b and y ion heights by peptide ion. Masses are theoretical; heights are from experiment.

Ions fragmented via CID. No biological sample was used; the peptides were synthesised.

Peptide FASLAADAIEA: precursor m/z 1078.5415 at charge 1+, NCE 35
403.219 (rel. int. 10) (y4),
490.266 (rel. int. 40) (b5),
518.246 (rel. int. 10) (y5),
561.303 (rel. int. 50) (b6),
589.283 (rel. int. 40) (y6),
660.320 (rel. int. 40) (y7),
676.330 (rel. int. 120) (b7),
747.367 (rel. int. 320) (b8),
773.404 (rel. int. 20) (y8),
860.451 (rel. int. 999) (b9),
931.473 (rel. int. 30) (y10),
989.494 (rel. int. 679) (b10)

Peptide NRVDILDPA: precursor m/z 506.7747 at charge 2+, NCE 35
187.108 (rel. int. 490) (y2),
271.151 (rel. int. 10) (b2),
302.135 (rel. int. 240) (y3),
413.725 (rel. int. 30) (b7++),
415.219 (rel. int. 40) (y4),
462.251 (rel. int. 160) (b8++),
485.247 (rel. int. 60) (b4),
598.331 (rel. int. 60) (b5),
711.415 (rel. int. 300) (b6),
742.398 (rel. int. 10) (y7),
826.442 (rel. int. 999) (b7)

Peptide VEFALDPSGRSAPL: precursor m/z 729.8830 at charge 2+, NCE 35
229.155 (rel. int. 270) (y2),
300.192 (rel. int. 20) (y3),
376.187 (rel. int. 40) (b3),
447.224 (rel. int. 90) (b4),
542.293 (rel. int. 20) (y11++),
543.325 (rel. int. 20) (y5),
560.308 (rel. int. 120) (b5),
600.346 (rel. int. 30) (y6),
615.828 (rel. int. 160) (y12++),
664.336 (rel. int. 90) (b13++),
675.335 (rel. int. 290) (b6),
687.378 (rel. int. 20) (y7),
784.431 (rel. int. 639) (y8),
859.420 (rel. int. 20) (b8),
899.458 (rel. int. 390) (y9),
916.441 (rel. int. 10) (b9),
1012.542 (rel. int. 110) (y10),
1072.542 (rel. int. 30) (b10),
1083.579 (rel. int. 40) (y11),
1159.574 (rel. int. 30) (b11),
1230.648 (rel. int. 999) (y12)

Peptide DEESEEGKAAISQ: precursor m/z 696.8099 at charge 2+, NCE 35
234.108 (rel. int. 280) (y2),
245.077 (rel. int. 20) (b2),
347.193 (rel. int. 100) (y3),
374.119 (rel. int. 40) (b3),
418.230 (rel. int. 30) (y4),
461.151 (rel. int. 30) (b4),
489.267 (rel. int. 60) (y5),
523.717 (rel. int. 20) (b10++),
574.775 (rel. int. 50) (y11++),
580.259 (rel. int. 50) (b11++),
590.194 (rel. int. 50) (b5),
617.362 (rel. int. 40) (y6),
623.775 (rel. int. 70) (b12++),
674.383 (rel. int. 190) (y7),
719.237 (rel. int. 90) (b6),
776.258 (rel. int. 30) (b7),
803.426 (rel. int. 140) (y8),
904.353 (rel. int. 100) (b8),
932.468 (rel. int. 50) (y9),
975.390 (rel. int. 70) (b9),
1019.500 (rel. int. 70) (y10),
1046.427 (rel. int. 320) (b10),
1148.543 (rel. int. 10) (y11),
1159.511 (rel. int. 999) (b11),
1246.543 (rel. int. 200) (b12)